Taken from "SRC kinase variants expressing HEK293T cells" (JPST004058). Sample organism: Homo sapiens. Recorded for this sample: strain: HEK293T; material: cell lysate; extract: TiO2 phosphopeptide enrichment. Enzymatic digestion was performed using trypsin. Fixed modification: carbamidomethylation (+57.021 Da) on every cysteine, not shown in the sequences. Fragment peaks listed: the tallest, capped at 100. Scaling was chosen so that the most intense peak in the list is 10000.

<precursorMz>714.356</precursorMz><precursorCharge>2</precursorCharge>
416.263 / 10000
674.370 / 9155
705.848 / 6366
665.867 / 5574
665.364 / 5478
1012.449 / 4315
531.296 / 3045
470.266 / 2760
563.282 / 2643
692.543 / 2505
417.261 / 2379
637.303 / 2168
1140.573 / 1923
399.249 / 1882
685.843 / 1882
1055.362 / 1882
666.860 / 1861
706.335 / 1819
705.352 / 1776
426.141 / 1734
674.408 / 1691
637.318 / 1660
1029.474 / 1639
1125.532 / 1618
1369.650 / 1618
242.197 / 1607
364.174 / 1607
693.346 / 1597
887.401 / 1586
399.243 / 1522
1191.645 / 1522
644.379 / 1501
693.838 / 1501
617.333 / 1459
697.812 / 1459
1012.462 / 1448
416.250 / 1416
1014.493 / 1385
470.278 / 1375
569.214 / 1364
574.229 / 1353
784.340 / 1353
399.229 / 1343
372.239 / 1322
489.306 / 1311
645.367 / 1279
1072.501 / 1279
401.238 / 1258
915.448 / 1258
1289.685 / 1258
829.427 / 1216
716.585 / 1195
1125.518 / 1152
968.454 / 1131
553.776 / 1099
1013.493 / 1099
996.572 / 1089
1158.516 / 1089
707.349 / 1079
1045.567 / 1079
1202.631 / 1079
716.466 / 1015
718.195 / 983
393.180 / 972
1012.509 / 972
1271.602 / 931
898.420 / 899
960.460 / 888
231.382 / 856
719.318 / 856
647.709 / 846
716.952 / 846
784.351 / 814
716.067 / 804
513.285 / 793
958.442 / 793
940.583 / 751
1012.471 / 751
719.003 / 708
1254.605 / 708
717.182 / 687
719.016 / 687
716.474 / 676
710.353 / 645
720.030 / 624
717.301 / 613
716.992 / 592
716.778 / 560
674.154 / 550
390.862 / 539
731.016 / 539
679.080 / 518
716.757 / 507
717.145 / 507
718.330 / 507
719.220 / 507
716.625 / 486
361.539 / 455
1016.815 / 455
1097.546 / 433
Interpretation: RLEAAY(+79.97)LDLQR, 0.99
Modified residues: phosphorylation on Y6; Formula: C59H99N18O21P; Intensity explained: 34%; Cleavages seen: 9 of 10; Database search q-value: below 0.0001; Taxon: Homo sapiens
Matched peaks: a2 (242.197), b3 (399.229), y3 (416.263), b4 (470.278), y4-H2O (513.285), y4 (531.296), y5 (644.379), parent-H3PO4(2+) (665.364), parent-H3PO4(2+) M+1 (665.867), parent-H2O(2+) (705.352), parent-NH3(2+) (705.848), b6 (784.340), y6 (887.401), y7 (958.442), b8 (1012.449), y8 (1029.474), b9 (1125.532), y9 (1158.516), y10 (1271.602)